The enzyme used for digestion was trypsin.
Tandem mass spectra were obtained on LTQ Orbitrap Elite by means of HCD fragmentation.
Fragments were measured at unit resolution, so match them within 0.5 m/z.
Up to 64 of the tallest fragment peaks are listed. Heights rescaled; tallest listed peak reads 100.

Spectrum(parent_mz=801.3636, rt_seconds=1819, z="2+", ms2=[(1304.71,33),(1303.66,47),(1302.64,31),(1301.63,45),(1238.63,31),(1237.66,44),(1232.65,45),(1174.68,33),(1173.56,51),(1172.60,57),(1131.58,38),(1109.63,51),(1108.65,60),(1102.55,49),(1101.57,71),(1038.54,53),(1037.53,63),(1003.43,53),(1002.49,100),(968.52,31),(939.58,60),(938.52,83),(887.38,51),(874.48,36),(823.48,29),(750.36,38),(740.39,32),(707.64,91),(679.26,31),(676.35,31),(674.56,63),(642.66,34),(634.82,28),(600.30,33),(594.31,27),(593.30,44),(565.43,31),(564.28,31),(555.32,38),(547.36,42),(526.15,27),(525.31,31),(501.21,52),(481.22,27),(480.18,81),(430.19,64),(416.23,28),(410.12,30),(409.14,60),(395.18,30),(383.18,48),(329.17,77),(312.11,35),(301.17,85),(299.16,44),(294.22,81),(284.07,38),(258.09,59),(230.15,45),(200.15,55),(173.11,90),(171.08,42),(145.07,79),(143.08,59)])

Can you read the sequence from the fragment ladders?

Precursor m/z 801.3636 at 2+ works out to 1600.713 Da neutral mass.

The y-ion series, read from the C-terminus, with a start of 19.018 (water plus a proton):
y2 294.22: +275.20 = possibly F + K/Q, or K/Q + M(+15.99) (order not shown)
y3 409.14: +114.92 = D
y4 480.18: +71.04 = A
y5 593.30: +113.12 = L/I
y6 740.39: +147.09 = perhaps F, or M(+15.99)
y7 887.38: +146.99 = F
y8 1002.49: +115.11 = D
y9 1101.57: +99.08 = V
y10 1172.60: +71.03 = A
y11 1301.63: +129.03 = E
Delta mass, final y ion to intact peptide (MH+): 300.09 = possibly H + Y, or N + W (order not shown)

We read the b series from the N-terminus, starting from a proton (1.007):
b2 173.11: +172.10 = possibly A + T, or D + G (order not shown)
b3 301.17: +128.06 = K/Q
b4 430.19: +129.02 = E
b5 501.21: +71.02 = A
b6 600.30: +99.09 = V

These singly charged ions give only part of the sequence: (172.10 Da)(K/Q)EAVDF(147.09 Da)LAD(275.20 Da). Read L as L or I.

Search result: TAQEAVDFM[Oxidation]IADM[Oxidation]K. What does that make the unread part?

Gap 172.10 -> TA (172.085)
Gap 147.09 -> M[Oxidation] (147.035)
Gap 275.20 -> M[Oxidation]K (275.130)
Peptide mass: 1600.711 Da (calculated).

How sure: near certain, 99%
Matched peaks: 145.07 (a2); 173.11 (b2); 294.22 (y2); 301.17 (b3); 409.14 (y3); 430.19 (b4); 480.18 (y4); 481.22 (y4 isotope); 501.21 (b5); 593.30 (y5); 600.30 (b6); 740.39 (y6); 887.38 (y7); 1002.49 (y8); 1003.43 (y8 isotope); 1101.57 (y9); 1102.55 (y9 isotope); 1172.60 (y10); 1173.56 (y10 isotope); 1301.63 (y11); 1302.64 (y11 isotope)